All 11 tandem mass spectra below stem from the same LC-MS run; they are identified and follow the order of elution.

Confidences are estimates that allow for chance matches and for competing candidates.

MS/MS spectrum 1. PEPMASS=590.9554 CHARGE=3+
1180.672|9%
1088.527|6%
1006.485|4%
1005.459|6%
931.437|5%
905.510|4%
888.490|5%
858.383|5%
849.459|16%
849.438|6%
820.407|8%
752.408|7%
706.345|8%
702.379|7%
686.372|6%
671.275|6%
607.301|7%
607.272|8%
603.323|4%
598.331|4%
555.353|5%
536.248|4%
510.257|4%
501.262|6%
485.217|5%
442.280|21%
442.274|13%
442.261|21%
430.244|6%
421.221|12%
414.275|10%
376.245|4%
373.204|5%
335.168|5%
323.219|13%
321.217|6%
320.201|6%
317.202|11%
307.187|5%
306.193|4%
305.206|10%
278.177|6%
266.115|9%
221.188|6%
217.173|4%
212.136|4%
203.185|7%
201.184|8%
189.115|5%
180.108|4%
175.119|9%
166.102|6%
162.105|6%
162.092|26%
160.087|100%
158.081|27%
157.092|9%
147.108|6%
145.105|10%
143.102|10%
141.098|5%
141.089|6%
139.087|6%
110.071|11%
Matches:
1) [iTRAQ8plex]-HIM[Oxidation]GQNVADYM[Oxidation]R, probable
Molecular formula: C67[13C]7H119N22[15N]O23S2; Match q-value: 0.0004
Marked peaks:
- 110.071: immonium H
- 175.119: y1
- 278.177: b2 2+
- 414.275: a1
- 421.221: y3-CH4SO
- 442.274: b1
- 485.217: y3
- 501.262: b6 2+
- 536.248: y4-CH4SO
- 555.353: b2
- 671.275: y5
- 702.379: b3

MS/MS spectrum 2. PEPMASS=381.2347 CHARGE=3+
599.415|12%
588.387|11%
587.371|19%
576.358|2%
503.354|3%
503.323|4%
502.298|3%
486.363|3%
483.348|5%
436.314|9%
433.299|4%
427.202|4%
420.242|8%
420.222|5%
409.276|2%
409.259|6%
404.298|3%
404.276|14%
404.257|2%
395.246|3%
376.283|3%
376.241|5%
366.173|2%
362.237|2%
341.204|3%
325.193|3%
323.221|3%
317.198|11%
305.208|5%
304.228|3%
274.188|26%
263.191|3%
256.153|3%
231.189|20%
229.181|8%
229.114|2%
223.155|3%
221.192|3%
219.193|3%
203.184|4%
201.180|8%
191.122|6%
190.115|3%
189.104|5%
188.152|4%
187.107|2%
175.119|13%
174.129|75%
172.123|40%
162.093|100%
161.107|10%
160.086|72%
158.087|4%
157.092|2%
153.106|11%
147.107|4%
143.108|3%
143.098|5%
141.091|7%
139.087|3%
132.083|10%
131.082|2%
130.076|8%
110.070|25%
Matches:
1) [iTRAQ8plex]-VVHLDVR, probable
Molecular formula: C44[13C]7H88N15[15N]O13; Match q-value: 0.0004
Marked peaks:
- 110.070: immonium H
- 175.119: y1
- 274.188: y2
- 376.283: a1
- 404.276: b1
- 502.298: y4
- 503.354: b2

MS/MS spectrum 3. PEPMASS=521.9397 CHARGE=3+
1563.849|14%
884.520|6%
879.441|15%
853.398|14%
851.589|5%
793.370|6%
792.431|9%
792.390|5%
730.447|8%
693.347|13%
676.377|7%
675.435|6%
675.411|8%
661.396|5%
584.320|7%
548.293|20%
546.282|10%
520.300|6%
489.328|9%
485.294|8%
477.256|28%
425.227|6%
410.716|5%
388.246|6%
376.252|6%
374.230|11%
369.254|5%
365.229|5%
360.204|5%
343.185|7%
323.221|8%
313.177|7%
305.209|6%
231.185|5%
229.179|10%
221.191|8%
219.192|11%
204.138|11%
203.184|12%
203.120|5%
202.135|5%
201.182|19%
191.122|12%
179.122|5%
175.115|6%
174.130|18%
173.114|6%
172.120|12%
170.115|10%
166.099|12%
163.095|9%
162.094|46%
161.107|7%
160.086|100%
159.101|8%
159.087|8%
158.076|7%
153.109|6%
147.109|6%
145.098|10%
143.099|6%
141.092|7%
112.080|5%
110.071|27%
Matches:
1) [iTRAQ8plex]-GDAHSVFWQGR, probable
Molecular formula: C63[13C]7H102N21[15N]O19; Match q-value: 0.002
Marked peaks:
- 110.071: immonium H
- 343.185: b4 2+
- 360.204: y3
- 477.256: b2
- 520.300: a3
- 546.282: y4
- 548.293: b3
- 693.347: y5
- 792.431: y6
- 879.441: y7

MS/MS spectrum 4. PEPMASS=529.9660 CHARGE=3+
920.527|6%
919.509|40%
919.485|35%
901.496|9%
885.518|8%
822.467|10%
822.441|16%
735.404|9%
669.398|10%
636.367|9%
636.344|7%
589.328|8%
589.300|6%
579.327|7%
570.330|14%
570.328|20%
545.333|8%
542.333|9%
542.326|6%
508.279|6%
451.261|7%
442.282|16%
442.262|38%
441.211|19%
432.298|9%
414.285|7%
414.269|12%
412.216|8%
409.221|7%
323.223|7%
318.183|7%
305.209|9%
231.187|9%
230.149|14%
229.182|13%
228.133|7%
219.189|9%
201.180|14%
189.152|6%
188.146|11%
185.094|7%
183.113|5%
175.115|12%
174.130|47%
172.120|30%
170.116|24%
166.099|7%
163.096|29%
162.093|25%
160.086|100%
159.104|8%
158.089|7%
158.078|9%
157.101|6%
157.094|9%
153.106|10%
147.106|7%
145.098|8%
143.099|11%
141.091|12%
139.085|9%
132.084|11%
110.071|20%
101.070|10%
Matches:
1) [iTRAQ8plex]-HQVPSVQVFSR, confident
Molecular formula: C64[13C]7H114N21[15N]O19; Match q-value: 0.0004
Marked peaks:
- 101.070: immonium Q
- 110.071: immonium H
- 409.221: y3
- 414.269: a1
- 508.279: y4
- 542.333: a2
- 570.330: b2
- 636.344: y5
- 669.398: b3
- 735.404: y6
- 822.441: y7
- 901.496: y8-H2O
- 919.509: y8

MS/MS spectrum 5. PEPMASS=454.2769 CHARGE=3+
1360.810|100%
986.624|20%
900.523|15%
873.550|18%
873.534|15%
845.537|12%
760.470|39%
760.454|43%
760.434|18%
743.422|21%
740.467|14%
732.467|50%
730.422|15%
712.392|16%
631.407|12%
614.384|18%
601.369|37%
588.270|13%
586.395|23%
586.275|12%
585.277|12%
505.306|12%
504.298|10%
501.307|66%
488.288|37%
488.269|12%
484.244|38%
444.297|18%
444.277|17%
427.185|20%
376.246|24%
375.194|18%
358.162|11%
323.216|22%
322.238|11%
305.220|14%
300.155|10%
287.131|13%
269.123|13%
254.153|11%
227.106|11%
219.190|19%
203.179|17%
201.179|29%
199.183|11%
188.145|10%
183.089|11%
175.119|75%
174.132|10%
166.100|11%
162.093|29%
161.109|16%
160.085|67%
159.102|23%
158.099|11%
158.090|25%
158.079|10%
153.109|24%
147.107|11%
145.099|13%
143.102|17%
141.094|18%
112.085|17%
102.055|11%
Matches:
1) [iTRAQ8plex]-RGLEILAER, confident
Molecular formula: C52[13C]7H105N18[15N]O17; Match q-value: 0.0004
Marked peaks:
- 102.055: immonium E
- 158.090: y1-NH3
- 175.119: y1
- 287.131: y2-NH3
- 300.155: int(GLE)
- 375.194: y3
- 488.288: y4
- 501.307: b2-NH3
- 601.369: y5
- 614.384: b3-NH3
- 631.407: b3
- 712.392: y6-H2O
- 730.422: y6
- 732.467: a4
- 743.422: b4-NH3
- 760.454: b4
- 873.550: b5
- 900.523: y8
- 986.624: b6

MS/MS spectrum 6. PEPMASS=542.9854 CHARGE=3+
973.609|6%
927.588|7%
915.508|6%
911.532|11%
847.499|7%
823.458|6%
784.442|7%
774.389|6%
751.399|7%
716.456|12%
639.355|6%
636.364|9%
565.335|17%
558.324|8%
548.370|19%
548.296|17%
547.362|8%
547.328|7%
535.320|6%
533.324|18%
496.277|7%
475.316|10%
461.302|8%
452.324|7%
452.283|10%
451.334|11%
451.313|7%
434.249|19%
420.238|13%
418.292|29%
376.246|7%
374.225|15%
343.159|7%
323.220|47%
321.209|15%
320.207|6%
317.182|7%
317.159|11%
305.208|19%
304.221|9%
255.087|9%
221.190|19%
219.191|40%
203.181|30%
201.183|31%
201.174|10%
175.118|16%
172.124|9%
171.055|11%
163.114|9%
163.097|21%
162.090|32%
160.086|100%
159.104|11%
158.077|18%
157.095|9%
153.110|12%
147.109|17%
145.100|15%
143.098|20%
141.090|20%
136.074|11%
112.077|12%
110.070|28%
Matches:
1) [iTRAQ8plex]-LM[Oxidation]AFQPAPK[iTRAQ8plex], probable
Molecular formula: C61[13C]14H123N17[15N]2O18S; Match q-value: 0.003
Marked peaks:
- 305.208: intact tag
- 418.292: b1
- 451.313: y1
- 547.328: b2-H2O
- 548.370: y2
- 565.335: b2
- 636.364: b3
- 716.456: y4

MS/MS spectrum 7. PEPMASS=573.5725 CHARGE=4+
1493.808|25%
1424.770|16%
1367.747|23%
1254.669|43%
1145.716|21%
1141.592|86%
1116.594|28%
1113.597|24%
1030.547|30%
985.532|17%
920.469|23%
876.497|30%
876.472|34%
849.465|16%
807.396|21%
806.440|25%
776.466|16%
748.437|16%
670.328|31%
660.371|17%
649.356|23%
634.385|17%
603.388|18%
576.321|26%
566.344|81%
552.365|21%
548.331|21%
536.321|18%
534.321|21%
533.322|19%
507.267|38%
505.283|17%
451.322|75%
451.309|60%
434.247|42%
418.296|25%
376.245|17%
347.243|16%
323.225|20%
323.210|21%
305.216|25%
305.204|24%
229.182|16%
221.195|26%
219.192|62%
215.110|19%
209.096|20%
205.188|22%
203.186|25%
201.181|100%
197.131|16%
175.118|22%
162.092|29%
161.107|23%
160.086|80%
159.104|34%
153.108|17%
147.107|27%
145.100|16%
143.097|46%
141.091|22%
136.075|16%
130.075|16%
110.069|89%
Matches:
1) [iTRAQ8plex]-EAATQAHQILGSTIDK[iTRAQ8plex], confident
Molecular formula: C85[13C]14H167N27[15N]2O32; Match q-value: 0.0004
Marked peaks:
- 110.069: immonium H
- 434.247: b1
- 451.322: y1
- 505.283: b2
- 507.267: b7 2+
- 548.331: a3
- 566.344: y2
- 576.321: b3
- 849.465: y13-H2O 2+
- 876.472: b6
- 1113.597: a8
- 1141.592: b8
- 1254.669: b9
- 1367.747: b10
- 1424.770: b11
- 1493.808: b12-H2O

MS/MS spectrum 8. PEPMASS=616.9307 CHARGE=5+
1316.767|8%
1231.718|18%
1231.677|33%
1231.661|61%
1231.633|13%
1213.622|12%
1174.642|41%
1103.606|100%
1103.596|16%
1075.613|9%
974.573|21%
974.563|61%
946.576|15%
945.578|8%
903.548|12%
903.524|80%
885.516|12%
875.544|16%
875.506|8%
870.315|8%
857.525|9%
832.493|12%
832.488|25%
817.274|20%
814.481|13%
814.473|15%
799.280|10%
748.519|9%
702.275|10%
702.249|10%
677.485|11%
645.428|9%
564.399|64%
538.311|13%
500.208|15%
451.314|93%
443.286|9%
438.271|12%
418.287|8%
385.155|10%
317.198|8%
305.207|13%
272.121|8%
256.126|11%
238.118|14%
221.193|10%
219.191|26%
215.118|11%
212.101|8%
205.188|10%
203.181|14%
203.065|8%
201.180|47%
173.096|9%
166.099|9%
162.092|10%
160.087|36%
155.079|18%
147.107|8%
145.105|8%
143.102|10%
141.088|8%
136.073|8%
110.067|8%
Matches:
1) [iTRAQ8plex]-RAAAASAAEAGIATPGTEDSDDALLK[iTRAQ8plex], probable
Molecular formula: C116[13C]14H218N36[15N]2O47; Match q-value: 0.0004
Marked peaks:
- 238.118: int(TPG-H2O)
- 256.126: int(TPG)
- 272.121: int(AAE)
- 451.314: y1
- 564.399: y2
- 677.485: y3
- 748.519: y4
- 814.481: b6-H2O
- 832.493: b6
- 885.516: b7-H2O
- 903.524: b7
- 974.573: b8
- 1075.613: a9
- 1103.606: b9
- 1174.642: b10
- 1231.677: b11

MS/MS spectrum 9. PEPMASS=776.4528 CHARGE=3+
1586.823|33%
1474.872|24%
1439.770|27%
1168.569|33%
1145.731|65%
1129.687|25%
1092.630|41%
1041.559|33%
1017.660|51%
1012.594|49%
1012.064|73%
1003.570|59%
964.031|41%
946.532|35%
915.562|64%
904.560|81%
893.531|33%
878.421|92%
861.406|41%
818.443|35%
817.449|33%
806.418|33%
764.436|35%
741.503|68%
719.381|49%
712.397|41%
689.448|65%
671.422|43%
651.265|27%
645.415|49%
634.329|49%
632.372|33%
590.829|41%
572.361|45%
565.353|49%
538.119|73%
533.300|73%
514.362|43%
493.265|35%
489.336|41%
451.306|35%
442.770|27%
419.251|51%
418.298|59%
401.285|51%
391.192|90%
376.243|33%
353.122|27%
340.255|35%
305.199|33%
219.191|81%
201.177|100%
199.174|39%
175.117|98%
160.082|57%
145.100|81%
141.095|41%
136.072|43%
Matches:
1) [iTRAQ8plex]-NNTEDK[iTRAQ8plex]LYNLLLLR, confident
Molecular formula: C90[13C]14H175N27[15N]2O30; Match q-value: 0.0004
Marked peaks:
- 175.117: y1
- 340.255: int(LLL)
- 391.192: int(LYN)
- 401.285: y3
- 419.251: b1
- 514.362: y4
- 533.300: b2
- 712.397: b7 2+
- 741.503: y6
- 861.406: b5-NH3
- 878.421: b5
- 904.560: y7
- 946.532: y13-NH3 2+
- 964.031: b11 2+
- 1012.064: b12-NH3 2+
- 1017.660: y8

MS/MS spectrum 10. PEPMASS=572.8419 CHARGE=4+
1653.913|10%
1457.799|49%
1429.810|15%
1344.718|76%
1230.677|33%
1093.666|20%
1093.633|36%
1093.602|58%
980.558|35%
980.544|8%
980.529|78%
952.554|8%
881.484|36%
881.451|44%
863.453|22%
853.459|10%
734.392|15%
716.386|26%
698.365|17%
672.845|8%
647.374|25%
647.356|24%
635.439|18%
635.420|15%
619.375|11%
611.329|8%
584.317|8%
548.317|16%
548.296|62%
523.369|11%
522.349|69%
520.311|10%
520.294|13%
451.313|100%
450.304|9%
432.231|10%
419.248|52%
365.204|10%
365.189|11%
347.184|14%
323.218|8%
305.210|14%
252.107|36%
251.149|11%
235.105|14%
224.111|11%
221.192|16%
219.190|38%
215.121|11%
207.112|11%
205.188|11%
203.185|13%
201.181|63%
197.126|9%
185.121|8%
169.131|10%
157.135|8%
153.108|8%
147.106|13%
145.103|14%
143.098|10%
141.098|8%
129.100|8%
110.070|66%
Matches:
1) [iTRAQ8plex]-NEVSFVIHNLPVLAK[iTRAQ8plex], confident
Molecular formula: C92[13C]14H174N26[15N]2O27; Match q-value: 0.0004
Marked peaks:
- 110.070: immonium H
- 169.131: int(PV-CO)
- 197.126: int(PV)
- 207.112: int(SF-CO)
- 224.111: int(HN-CO)
- 235.105: int(SF)
- 251.149: int(IH)
- 252.107: int(HN)
- 305.210: intact tag
- 365.189: int(IHN)
- 419.248: b1
- 451.313: y1
- 520.311: a2
- 522.349: y2
- 548.296: b2
- 619.375: a3
- 635.439: y3
- 647.374: b3
- 716.386: b4-H2O
- 734.392: b4
- 863.453: b5-H2O
- 881.451: b5
- 980.529: b6
- 1093.633: b7
- 1230.677: b8
- 1344.718: b9
- 1429.810: a10
- 1457.799: b10
- 1653.913: b12

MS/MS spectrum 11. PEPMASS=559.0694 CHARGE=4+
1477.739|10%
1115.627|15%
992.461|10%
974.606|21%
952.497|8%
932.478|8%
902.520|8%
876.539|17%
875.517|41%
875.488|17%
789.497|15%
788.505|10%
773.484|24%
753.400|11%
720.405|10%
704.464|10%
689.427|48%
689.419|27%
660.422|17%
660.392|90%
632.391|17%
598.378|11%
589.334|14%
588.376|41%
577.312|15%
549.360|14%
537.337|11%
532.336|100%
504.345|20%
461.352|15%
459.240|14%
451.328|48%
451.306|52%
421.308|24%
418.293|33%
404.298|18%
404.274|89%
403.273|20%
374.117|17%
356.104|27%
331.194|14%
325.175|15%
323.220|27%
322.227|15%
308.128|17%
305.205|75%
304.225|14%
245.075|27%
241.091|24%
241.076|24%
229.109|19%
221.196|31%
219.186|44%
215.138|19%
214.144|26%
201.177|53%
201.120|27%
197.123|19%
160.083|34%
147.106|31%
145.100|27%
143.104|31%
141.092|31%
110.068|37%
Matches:
1) [iTRAQ8plex]-VQQLEEDIVSVTHK[iTRAQ8plex], confident
Molecular formula: C84[13C]14H165N25[15N]2O31; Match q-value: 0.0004
Marked peaks:
- 110.068: immonium H
- 356.104: int(EED-H2O)
- 374.117: int(EED)
- 404.274: b1
- 504.345: a2
- 532.336: b2
- 588.376: y2
- 632.391: a3
- 660.392: b3
- 689.427: y3
- 773.484: b4
- 788.505: y4
- 875.517: y5
- 902.520: b5
- 974.606: y6

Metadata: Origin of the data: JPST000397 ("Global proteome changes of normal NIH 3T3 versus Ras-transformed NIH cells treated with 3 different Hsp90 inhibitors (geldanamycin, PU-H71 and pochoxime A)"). The sample material stems from Mus musculus. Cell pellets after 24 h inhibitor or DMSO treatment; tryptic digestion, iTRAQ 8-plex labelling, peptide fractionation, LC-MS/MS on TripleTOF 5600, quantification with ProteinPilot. Recorded for this sample: material: cultured fibroblast cells; time: 24 h treatment; medium: DMEM with 10% fetal bovine serum; mixed in run: normal NIH-3T3 and Ras-transformed NIH-3T3 cells treated with vehicle (DMSO), geldanamycin, PU-H71 or pochoxime A. The proteins were cleaved with trypsin. MS instrument: TripleTOF 5600.